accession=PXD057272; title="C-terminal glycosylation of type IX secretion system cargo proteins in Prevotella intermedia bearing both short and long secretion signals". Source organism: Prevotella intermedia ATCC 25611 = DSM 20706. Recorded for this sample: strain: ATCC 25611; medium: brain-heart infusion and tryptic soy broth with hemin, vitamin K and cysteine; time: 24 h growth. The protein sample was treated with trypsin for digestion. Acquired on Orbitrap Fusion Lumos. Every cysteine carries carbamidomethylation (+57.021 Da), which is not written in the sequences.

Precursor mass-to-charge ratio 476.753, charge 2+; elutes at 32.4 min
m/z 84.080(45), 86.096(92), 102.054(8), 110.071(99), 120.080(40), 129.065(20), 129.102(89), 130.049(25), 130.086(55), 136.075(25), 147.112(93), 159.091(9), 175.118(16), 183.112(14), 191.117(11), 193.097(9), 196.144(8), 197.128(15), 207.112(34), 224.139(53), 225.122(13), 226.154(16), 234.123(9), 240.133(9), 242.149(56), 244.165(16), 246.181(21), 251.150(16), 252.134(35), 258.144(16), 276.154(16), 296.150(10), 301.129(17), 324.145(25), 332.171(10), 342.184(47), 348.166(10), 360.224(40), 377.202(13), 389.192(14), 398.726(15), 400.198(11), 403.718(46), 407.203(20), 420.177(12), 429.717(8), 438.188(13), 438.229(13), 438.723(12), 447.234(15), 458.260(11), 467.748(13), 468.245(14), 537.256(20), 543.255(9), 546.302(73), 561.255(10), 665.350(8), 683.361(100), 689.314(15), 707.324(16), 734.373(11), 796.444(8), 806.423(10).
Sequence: (+42.01)-NLHWNVK
Confidence: 90%
Chemical formula: C44H65N13O11 | Monoisotopic mass: 951.4927 Da | Intensity explained: 67% | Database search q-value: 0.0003 | Order taken from the database: none
Annotated peaks: [(84.080, "immonium K-NH3"), (86.096, "immonium L/I"), (110.071, "immonium H"), (129.065, "a1"), (129.102, "y1-H2O"), (130.086, "y1-NH3"), (147.112, "y1"), (159.091, "immonium W"), (242.149, "a2"), (246.181, "y2"), (251.150, "internal LH"), (252.134, "b2-H2O"), (296.150, "internal HW-CO"), (301.129, "internal WN"), (324.145, "internal HW"), (342.184, "y5²⁺"), (360.224, "y3"), (389.192, "b3-H2O"), (398.726, "y6²⁺"), (400.198, "internal WNV"), (407.203, "b3"), (438.188, "internal HWN"), (467.748, "prec-H2O²⁺"), (468.245, "prec-H2O²⁺ M+1"), (537.256, "internal HWNV"), (546.302, "y4"), (683.361, "y5"), (689.314, "b5-H2O"), (707.324, "b5"), (796.444, "y6")]